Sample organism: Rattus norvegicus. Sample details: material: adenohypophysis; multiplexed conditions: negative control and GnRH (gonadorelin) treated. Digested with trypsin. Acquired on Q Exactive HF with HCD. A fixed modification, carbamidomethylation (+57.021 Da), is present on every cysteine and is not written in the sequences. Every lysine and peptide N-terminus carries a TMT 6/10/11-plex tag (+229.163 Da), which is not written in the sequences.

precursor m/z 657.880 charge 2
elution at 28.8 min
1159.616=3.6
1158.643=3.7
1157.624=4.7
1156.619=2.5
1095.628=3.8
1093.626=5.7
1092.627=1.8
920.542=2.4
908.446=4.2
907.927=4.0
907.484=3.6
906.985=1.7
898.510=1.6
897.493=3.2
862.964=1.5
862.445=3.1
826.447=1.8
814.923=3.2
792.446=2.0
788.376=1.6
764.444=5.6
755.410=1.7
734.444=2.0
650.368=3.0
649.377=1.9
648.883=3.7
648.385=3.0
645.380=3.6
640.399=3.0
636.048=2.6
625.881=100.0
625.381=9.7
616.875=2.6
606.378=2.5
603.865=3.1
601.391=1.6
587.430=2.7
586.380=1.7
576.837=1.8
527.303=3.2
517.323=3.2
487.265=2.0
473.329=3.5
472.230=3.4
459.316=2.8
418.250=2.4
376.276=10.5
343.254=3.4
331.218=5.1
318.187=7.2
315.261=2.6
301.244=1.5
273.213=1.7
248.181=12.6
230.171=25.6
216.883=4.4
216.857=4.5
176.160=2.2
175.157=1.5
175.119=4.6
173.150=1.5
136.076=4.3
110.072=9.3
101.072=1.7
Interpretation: TSVQFM(ox)K, 0.80
Fragment assignments: Q immonium = 101.072, whole tag = 230.171, b1 = 331.218, y1 = 376.276, b2 = 418.250, y2-CH4SO = 459.316, b3 = 517.323, y3-CH4SO = 606.378, p-CH4SO^2+ = 625.881, b4 = 645.380, y4-CH4SO = 734.444, b5 = 792.446, y6-CH4SO = 920.542